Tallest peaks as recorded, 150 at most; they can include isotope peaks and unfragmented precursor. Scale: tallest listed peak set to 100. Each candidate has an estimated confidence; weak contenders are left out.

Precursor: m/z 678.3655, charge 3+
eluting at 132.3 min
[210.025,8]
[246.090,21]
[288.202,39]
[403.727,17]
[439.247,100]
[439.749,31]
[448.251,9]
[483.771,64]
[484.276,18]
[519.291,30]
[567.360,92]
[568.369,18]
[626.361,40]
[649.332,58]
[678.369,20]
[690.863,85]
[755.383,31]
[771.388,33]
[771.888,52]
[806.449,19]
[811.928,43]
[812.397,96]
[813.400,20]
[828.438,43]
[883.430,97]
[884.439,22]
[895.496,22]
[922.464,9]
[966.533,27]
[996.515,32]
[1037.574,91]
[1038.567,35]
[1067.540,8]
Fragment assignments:
649.332: y(6)
812.397: y(7)
883.430: y(8)
996.515: y(9)
626.361: b(5)
895.496: b(8)
448.251: b(8)++
966.533: b(9)
483.771: b(9)++
1037.574: b(10)
519.291: b(10)++
806.449: b(7)-H2O
403.727: b(7)-H2O++
439.247: b(8)-H2O++
678.369: parent+++
439.749: b(8)-H2O++ isotope
484.276: b(9)++ isotope
813.400: y(7) isotope
884.439: y(8) isotope
Peptide matches:
- RIINEPTAAALAYGMDKAK (0.90)
Precursor mass error: -1.4 ppm
Explained intensity: 61%
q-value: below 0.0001
Precursor neutral mass: 2032.075 Da
Order taken from the database: R1-E5, P6-A8, G14-K19

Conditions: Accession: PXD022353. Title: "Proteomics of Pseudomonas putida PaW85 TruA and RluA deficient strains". Organism(s): Pseudomonas putida KT2440. Sample details: strain: PaW85 (KT2440 isogenic); material: whole cells; genotype: truA deletion; medium: M9 glucose + casamino acids; time: mid-log phase. The sample was digested using trypsin. MS instrument: LTQ Orbitrap XL.